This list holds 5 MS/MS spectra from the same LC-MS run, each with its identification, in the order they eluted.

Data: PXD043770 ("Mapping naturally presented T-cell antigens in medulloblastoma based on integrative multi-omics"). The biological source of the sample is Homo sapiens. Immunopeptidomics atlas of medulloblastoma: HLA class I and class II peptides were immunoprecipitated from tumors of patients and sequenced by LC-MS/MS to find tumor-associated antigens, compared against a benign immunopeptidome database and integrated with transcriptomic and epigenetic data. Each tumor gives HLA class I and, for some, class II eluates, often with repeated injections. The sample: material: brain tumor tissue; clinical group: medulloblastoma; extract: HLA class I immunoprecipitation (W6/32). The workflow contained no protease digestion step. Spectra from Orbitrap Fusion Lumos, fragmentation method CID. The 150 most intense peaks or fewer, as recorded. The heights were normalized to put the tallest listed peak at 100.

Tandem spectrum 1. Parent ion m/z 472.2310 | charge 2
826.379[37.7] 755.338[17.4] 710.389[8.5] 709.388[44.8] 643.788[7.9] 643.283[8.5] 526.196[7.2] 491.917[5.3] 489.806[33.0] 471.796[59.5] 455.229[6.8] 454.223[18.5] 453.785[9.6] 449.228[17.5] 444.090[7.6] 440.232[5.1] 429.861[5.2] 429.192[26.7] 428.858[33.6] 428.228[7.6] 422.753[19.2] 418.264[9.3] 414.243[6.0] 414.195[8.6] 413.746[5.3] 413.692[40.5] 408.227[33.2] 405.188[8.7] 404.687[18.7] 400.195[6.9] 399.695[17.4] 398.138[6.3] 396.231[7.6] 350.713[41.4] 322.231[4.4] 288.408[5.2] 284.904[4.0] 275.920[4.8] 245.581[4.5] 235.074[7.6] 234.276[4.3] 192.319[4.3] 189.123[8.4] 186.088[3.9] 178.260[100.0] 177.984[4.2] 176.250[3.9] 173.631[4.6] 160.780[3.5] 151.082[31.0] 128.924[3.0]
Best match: SM(ox)YQTKAV
Confidence: 99%
Modifications: oxidation on M2
Elemental formula: C40H66N10O14S
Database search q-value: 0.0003
Protein's organism: Homo sapiens
Explained peaks:
* 189.12 = y2
* 418.26 = y4
* 709.39 = y6
* 235.07 = b2
* 398.14 = b3
* 526.20 = b4
* 755.34 = b6
* 826.38 = b7
* 413.69 = b7^2
* 404.69 = b7-18^2
* 440.23 = precursor-64^2
* 405.19 = b7-18^2 iso1
* 414.20 = b7^2 iso1
* 710.39 = y6 iso1

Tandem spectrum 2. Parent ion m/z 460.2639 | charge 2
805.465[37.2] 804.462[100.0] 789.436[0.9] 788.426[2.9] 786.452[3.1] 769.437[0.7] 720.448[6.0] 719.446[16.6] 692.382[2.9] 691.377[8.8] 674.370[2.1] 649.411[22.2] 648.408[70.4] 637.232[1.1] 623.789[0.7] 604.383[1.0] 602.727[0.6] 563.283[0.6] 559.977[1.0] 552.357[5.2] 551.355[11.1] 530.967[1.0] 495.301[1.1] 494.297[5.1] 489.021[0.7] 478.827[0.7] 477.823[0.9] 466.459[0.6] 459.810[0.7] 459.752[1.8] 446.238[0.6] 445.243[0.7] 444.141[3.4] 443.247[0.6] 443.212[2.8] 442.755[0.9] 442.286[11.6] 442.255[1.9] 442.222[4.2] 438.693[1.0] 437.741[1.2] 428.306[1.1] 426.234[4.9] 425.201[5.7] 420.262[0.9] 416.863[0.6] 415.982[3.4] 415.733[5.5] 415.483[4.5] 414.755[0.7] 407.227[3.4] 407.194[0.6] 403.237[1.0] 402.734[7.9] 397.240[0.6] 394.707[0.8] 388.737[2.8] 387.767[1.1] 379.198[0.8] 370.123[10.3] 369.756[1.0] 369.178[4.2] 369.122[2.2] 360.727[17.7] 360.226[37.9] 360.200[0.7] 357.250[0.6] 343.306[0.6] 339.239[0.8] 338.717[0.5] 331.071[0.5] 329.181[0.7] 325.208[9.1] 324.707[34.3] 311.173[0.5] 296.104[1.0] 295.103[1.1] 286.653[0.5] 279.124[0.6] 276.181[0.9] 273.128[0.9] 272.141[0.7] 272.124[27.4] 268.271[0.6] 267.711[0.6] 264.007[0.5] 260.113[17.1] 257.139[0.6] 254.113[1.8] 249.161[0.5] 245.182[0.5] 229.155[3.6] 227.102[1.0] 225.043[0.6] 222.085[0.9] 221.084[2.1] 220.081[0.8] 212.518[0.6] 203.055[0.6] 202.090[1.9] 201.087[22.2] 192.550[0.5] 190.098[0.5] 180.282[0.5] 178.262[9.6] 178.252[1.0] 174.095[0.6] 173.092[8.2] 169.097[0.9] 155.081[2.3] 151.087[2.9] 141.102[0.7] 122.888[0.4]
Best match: AEAPPPKIP
Confidence: 99%
Modifications: none
Elemental formula: C43H70N10O12
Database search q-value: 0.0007
Protein's organism: Homo sapiens
Explained peaks:
* 229.16 = y2
* 357.25 = y3
* 551.36 = y5
* 276.18 = y5^2
* 648.41 = y6
* 324.71 = y6^2
* 719.45 = y7
* 360.23 = y7^2
* 201.09 = b2
* 272.12 = b3
* 369.18 = b4
* 563.28 = b6
* 691.38 = b7
* 804.46 = b8
* 402.73 = b8^2
* 339.24 = y3-18
* 254.11 = b3-18
* 786.45 = b8-18
* 173.09 = a2
* 141.10 = internal-AP-28
* 169.10 = internal-AP
* 420.26 = internal-PPPK
* 174.10 = a2 iso1
* 202.09 = b2 iso1
* 273.13 = b3 iso1
* 325.21 = y6^2 iso1
* 360.73 = y7^2 iso1
* 403.24 = b8^2 iso1
* 552.36 = y5 iso1
* 649.41 = y6 iso1
* 692.38 = b7 iso1
* 720.45 = y7 iso1
* 805.47 = b8 iso1

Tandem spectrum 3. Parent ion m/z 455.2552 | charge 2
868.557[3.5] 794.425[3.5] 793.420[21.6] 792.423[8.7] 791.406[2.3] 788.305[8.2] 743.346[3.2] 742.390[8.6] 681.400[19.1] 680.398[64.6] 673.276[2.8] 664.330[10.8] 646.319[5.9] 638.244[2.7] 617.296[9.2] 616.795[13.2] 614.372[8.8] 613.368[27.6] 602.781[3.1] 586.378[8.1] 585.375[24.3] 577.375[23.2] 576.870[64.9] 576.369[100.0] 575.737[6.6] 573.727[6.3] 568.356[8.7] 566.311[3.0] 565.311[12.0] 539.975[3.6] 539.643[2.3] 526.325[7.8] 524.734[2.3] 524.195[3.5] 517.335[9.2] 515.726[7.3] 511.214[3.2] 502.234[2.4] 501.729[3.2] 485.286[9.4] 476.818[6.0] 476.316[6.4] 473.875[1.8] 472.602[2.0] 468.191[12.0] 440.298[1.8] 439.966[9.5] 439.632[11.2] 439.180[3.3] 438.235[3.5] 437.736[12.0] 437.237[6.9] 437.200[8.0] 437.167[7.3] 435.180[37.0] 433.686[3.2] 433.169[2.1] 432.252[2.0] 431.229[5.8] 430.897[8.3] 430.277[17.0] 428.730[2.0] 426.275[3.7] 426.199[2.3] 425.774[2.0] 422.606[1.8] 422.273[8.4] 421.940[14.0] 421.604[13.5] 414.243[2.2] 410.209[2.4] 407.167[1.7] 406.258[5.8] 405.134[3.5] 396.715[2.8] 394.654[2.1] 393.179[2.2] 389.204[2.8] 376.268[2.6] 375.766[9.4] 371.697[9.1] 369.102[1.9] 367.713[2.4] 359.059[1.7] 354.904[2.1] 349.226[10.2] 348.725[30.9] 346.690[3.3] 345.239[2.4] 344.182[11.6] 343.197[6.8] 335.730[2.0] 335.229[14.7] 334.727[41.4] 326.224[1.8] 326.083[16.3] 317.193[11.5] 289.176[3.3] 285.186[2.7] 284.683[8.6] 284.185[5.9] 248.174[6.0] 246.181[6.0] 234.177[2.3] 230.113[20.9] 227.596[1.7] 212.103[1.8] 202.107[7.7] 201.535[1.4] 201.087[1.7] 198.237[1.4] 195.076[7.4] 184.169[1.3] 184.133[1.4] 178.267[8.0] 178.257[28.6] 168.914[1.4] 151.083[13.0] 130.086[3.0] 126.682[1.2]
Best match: TQYSALKV
Confidence: 90%
Modifications: none
Elemental formula: C41H68N10O13
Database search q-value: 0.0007
Protein's organism: Homo sapiens
Explained peaks:
* 246.18 = y2
* 517.34 = y5
* 680.40 = y6
* 230.11 = b2
* 393.18 = b3
* 664.33 = b6
* 792.42 = b7
* 396.72 = b7^2
* 212.10 = b2-18
* 646.32 = b6-18
* 681.40 = y6 iso1

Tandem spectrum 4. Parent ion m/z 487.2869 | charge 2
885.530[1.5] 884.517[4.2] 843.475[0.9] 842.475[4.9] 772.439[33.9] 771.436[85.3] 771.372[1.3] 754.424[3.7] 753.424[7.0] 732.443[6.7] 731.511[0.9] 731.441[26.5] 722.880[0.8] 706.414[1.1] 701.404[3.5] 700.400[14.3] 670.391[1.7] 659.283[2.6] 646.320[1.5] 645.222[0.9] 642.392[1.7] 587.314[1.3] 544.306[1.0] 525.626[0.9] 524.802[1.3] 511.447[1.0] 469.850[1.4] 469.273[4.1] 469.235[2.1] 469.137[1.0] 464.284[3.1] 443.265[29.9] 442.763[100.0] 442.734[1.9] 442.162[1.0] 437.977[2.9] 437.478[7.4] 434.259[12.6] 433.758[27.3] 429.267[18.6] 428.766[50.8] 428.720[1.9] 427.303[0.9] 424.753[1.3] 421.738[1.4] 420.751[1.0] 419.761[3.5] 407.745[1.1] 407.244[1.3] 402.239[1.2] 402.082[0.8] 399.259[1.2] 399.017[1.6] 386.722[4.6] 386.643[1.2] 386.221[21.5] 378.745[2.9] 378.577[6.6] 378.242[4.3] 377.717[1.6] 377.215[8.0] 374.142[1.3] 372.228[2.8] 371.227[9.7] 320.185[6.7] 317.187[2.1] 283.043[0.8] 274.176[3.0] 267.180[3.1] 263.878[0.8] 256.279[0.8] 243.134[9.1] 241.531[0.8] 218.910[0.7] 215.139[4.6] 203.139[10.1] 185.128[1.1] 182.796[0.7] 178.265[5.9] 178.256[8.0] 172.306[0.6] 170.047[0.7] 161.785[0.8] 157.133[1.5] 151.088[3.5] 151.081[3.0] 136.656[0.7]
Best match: IESRTLAIA
Confidence: 99%
Modifications: none
Elemental formula: C42H76N12O14
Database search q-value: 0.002
Protein's organism: Homo sapiens
Explained peaks:
* 203.14 = y2
* 274.18 = y3
* 731.44 = y7
* 243.13 = b2
* 587.31 = b5
* 700.40 = b6
* 771.44 = b7
* 386.22 = b7^2
* 884.52 = b8
* 442.76 = b8^2
* 185.13 = y2-18
* 842.48 = y8-18
* 421.74 = y8-18^2
* 753.42 = b7-18
* 377.22 = b7-18^2
* 433.76 = b8-18^2
* 215.14 = a2
* 399.26 = internal-TLAI
* 377.72 = b7-18^2 iso1
* 386.72 = b7^2 iso1
* 434.26 = b8-18^2 iso1
* 443.27 = b8^2 iso1
* 701.40 = b6 iso1
* 732.44 = y7 iso1
* 754.42 = b7-18 iso1
* 772.44 = b7 iso1
* 843.48 = y8-18 iso1

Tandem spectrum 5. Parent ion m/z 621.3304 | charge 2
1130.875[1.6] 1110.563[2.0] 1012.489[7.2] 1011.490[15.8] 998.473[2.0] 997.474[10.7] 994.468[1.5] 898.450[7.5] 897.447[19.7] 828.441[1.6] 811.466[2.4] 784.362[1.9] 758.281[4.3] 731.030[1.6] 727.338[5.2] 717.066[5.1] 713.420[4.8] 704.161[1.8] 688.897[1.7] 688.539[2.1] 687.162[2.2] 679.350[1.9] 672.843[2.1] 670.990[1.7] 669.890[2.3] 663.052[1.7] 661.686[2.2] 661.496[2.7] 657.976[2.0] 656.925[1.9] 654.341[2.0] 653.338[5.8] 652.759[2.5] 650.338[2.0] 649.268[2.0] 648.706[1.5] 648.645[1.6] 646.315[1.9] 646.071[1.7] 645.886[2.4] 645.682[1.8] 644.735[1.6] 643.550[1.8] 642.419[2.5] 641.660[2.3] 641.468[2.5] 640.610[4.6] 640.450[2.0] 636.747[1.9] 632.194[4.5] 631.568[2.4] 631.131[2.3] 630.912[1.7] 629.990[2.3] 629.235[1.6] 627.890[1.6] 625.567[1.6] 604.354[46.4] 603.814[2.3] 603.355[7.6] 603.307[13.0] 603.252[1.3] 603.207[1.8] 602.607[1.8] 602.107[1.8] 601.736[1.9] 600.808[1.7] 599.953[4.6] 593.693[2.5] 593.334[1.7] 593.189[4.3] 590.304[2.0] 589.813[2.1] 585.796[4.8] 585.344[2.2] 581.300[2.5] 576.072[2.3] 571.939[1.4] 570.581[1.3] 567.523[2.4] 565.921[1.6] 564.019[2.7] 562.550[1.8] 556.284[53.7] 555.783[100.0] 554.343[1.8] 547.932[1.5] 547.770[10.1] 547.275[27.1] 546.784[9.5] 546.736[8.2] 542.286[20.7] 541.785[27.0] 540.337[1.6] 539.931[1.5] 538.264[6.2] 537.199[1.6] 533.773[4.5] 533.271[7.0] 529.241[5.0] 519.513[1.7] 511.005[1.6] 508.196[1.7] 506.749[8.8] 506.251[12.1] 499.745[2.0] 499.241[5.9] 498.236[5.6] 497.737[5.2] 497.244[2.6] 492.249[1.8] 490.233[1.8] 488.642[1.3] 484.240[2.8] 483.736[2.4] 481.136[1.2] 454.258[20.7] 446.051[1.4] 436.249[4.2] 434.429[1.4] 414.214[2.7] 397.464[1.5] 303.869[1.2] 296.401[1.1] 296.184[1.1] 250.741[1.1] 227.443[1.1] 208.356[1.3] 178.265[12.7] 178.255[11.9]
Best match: YIHDPTGLNVL
Confidence: 99%
Modifications: none
Elemental formula: C57H88N14O17
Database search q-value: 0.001
Protein's organism: Homo sapiens
Explained peaks:
* 713.42 = y7
* 828.44 = y8
* 414.21 = b3
* 529.24 = b4
* 727.34 = b6
* 784.36 = b7
* 897.45 = b8
* 1011.49 = b9
* 506.25 = b9^2
* 1110.56 = b10
* 555.78 = b10^2
* 994.47 = b9-17
* 497.24 = b9-18^2
* 497.74 = b9-17^2
* 547.28 = b10-17^2
* 498.24 = b9-17^2 iso1
* 506.75 = b9^2 iso1
* 556.28 = b10^2 iso1
* 898.45 = b8 iso1
* 1012.49 = b9 iso1